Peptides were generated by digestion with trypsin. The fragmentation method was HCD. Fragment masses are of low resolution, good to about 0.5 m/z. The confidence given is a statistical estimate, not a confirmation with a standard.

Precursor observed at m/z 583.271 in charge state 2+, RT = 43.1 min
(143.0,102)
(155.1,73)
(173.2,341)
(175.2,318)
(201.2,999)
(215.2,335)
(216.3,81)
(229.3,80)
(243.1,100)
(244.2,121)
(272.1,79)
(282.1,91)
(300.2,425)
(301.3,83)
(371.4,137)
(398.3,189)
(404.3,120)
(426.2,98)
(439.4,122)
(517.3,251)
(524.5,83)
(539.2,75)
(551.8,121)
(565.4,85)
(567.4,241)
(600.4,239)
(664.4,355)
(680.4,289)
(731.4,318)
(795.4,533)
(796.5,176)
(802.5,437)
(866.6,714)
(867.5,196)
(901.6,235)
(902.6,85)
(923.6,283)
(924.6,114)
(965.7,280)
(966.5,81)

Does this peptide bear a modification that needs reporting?
Yes, record oxidation on M6.

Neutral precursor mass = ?
The neutral mass is 1164.527 Da, from (m/z − 1.00728) × 2.

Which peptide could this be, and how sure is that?
  AEVAMM[Oxidation]LNDR (confidence 98%)

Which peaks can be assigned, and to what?
- y1, 175.2
- y3, 404.3
- y4, 517.3
- y5, 664.4
- y6, 795.4
- y6^2+, 398.3
- y7, 866.6
- y8, 965.7
- b2, 201.2
- b3, 300.2
- a2, 173.2
- y6 isotope, 796.5
- y7 isotope, 867.5